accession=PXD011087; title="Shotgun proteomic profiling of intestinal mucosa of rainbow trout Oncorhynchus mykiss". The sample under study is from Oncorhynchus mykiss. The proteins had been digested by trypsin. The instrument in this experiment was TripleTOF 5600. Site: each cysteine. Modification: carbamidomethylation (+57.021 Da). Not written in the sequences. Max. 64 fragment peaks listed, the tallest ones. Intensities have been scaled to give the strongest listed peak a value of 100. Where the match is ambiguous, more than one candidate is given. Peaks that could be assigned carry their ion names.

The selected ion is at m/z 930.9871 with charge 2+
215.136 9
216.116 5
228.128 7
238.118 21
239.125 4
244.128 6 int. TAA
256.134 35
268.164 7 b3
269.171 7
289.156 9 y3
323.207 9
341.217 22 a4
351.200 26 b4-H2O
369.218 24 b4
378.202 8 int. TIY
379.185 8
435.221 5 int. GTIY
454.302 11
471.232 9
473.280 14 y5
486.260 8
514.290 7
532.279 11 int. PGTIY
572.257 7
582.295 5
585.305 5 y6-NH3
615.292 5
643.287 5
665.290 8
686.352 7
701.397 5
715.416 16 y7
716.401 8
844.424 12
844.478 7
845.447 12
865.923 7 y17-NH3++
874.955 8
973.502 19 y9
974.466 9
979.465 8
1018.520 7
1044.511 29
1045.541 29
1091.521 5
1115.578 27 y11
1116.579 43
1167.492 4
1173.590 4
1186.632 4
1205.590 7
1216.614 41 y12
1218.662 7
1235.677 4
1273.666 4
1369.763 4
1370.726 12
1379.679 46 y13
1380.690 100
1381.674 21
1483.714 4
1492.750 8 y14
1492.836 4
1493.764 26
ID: LPGTIYTAAEEIEALGGR - high
Precursor mass error: -1.7 ppm
Share of listed intensity explained: 35%
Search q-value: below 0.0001
Measured neutral mass: 1859.960 Da
Stretches of unproven order: L1-G3, I12-E13, A14-L15, G16-R18